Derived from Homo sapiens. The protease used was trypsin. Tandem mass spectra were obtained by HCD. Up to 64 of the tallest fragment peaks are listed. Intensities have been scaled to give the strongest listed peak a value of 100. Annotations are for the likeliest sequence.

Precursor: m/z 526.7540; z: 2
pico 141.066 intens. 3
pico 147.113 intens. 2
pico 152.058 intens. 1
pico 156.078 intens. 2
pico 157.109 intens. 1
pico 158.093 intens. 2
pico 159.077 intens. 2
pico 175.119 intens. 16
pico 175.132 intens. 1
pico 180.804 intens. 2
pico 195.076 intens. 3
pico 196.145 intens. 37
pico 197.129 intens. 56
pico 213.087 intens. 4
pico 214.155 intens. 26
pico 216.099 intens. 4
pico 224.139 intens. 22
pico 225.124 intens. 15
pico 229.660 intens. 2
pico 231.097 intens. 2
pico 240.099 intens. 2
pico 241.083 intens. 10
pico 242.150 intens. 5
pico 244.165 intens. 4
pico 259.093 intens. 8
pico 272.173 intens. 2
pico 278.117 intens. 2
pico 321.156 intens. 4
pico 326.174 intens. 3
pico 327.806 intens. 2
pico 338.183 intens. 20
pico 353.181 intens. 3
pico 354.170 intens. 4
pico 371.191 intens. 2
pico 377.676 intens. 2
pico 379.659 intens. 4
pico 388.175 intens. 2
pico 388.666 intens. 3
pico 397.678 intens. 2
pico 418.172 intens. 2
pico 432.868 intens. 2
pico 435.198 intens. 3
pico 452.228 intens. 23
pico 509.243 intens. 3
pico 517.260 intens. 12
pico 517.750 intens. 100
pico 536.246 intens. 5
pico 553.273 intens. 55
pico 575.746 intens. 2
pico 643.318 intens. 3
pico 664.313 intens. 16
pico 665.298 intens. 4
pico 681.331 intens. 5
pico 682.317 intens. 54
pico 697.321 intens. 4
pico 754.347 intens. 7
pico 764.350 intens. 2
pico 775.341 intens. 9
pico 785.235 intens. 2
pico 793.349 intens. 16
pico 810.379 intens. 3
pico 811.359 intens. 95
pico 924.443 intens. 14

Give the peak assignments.
ion	m/z
y1 +R	175.119
y2 +Y	338.183
y3 +N	452.228
y4 +T	553.273
y5 +Q(deam)	682.317
y6 +E	811.359
y7 +L	924.443
b2 +QL	242.150
b3 +E	371.191
y1-H2O	157.109
y1-NH3	158.093
y2-NH3	321.156
y3-NH3	435.198
y4-NH3	536.246
y5-H2O	664.313
y6-H2O	793.349
b2-H2O	224.139
b2-NH3	225.124
b3-H2O	353.181
b3-NH3	354.170
b6-H2O	697.321
a2	214.155
p-H2O 2+	517.750
int. Q(deam)T-H2O	213.087
int. TN	216.099
int. Q(deam)T	231.097
int. EQ(deam)-H2O	241.083
int. EQ(deam)	259.093

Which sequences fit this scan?
1) QLEQ(deam)TNYR (confidence 99%)